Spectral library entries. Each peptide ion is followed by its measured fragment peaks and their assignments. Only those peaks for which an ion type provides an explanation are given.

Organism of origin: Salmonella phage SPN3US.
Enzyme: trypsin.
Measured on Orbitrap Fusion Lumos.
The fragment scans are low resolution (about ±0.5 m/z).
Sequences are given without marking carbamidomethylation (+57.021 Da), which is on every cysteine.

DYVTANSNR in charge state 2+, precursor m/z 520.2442
-----
#1 {136.1, 0.13} <Y immonium>
#2 {175.2, 1.00} <y1>
#3 {251.1, 0.63} <a2>
#4 {279.1, 0.39} <b2>
#5 {350.1, 0.12} <a3>
#6 {461.3, 0.07} <b4-H2O>
#7 {561.3, 0.14} <y5>
#8 {662.3, 0.27} <y6>
#9 {761.4, 0.15} <y7>
-----
P(correct): 99%

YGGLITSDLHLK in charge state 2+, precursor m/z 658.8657
-----
#1 {110.1, 0.36} <H immonium>
#2 {129.1, 0.94} <y1-H2O>
#3 {147.1, 0.69} <y1>
#4 {221.1, 0.36} <b2>
#5 {278.1, 1.00} <b3>
#6 {391.2, 0.31} <b4>
#7 {397.3, 0.36} <y3>
#8 {510.2, 0.30} <y4>
#9 {712.4, 0.33} <y6>
#10 {813.4, 0.94} <y7>
#11 {926.5, 0.61} <y8>
-----
P(correct): 99%

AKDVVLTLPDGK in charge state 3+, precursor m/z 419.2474
-----
#1 {129.1, 0.34} <y1-H2O>
#2 {147.2, 0.11} <y1>
#3 {200.1, 0.11} <b2>
#4 {204.2, 0.51} <y2>
#5 {208.7, 0.16} <y4++>
#6 {301.2, 0.08} <y3-H2O>
#7 {314.2, 0.12} <b6++>
#8 {319.2, 0.22} <y3>
#9 {414.2, 0.18} <b4>
#10 {416.2, 1.00} <y4>
#11 {417.2, 0.10} <y4 13C>
#12 {485.3, 0.08} <a5>
#13 {513.3, 0.20} <b5>
#14 {529.3, 0.14} <y5>
#15 {626.4, 0.07} <b6>
#16 {630.3, 0.15} <y6>
#17 {709.4, 0.08} <b7-H2O>
-----
P(correct): 99%

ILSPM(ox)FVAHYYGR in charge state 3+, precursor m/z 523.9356
-----
#1 {110.2, 0.17} <H immonium>
#2 {120.2, 0.21} <F immonium>
#3 {136.1, 0.15} <Y immonium>
#4 {175.2, 0.23} <y1>
#5 {199.3, 0.97} <a2>
#6 {227.2, 0.47} <b2>
#7 {395.2, 0.21} <y3>
#8 {580.4, 0.17} <y9++>
#9 {672.5, 0.55} <y11++>
#10 {695.3, 0.25} <y5>
#11 {698.3, 1.00} <b12++>
#12 {766.3, 0.35} <y6>
#13 {865.4, 0.15} <y7>
-----
P(correct): 99%

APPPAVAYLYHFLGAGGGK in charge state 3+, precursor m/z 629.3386
-----
#1 {110.1, 0.24} <H immonium>
#2 {120.1, 0.20} <F immonium>
#3 {129.2, 0.18} <y1-H2O>
#4 {136.1, 0.24} <Y immonium>
#5 {141.1, 1.00} <a2>
#6 {169.1, 0.89} <b2>
#7 {187.1, 0.16} <y2-NH3>
#8 {195.2, 0.12} <y5++>
#9 {261.2, 0.13} <y3>
#10 {266.2, 0.20} <b3>
#11 {318.2, 0.18} <y4>
#12 {422.4, 0.12} <y9++>
#13 {446.2, 0.32} <y6>
#14 {447.2, 0.11} <y6 13C>
#15 {541.3, 0.20} <y7-H2O or y16+++>
#16 {559.4, 0.25} <y7>
#17 {573.6, 0.64} <y17+++>
#18 {605.9, 0.37} <y18+++>
#19 {706.3, 0.25} <y8>
#20 {707.3, 0.12} <y8 13C>
#21 {811.3, 0.73} <y16++>
#22 {843.4, 0.20} <y9>
#23 {844.4, 0.12} <y9 13C>
#24 {859.4, 0.40} <y17++>
#25 {1006.6, 0.11} <y10>
-----
P(correct): 99%